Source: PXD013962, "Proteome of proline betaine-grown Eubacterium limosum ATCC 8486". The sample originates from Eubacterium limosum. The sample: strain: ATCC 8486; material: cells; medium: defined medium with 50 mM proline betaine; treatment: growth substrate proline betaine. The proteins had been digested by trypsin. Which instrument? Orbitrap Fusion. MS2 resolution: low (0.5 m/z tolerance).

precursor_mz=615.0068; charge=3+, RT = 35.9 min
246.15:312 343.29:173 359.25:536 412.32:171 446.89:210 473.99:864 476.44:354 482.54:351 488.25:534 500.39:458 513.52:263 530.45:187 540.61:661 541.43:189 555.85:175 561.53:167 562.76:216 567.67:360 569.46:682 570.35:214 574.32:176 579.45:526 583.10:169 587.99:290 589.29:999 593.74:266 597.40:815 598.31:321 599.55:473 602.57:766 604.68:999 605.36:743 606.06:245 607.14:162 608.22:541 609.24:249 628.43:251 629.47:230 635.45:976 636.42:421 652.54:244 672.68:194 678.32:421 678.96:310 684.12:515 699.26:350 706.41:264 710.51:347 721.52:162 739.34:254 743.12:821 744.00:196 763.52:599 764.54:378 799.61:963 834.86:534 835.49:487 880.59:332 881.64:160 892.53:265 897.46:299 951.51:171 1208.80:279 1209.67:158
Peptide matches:
#1 IGVAAQGLGLAEGAFEIAR | very high
Calculated monoisotopic mass: 1841.9999 Da; Explained intensity: 47%; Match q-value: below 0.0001; Residues the ladder does not order: I1-A5, G9-L10
Fragment annotation: y5 (635.45), b17++ (799.61), b16++ (743.12), b7 (597.40), b13++ (569.46), y7 (763.52), y3 (359.25), y4 (488.25), b18++ (834.86), b15++ (678.32), y5 isotope (636.42), y7 isotope (764.54), y11++ (567.67), b11++ (476.44), y9++ (482.54), b8 (710.51), b10 (880.59), b7 isotope (598.31), y2 (246.15), b14 (1208.80), y8 (892.53), y6 (706.41), y13++ (652.54), y8++ (446.89), b11 (951.51), b5 (412.32), b10 isotope (881.64), b14 isotope (1209.67)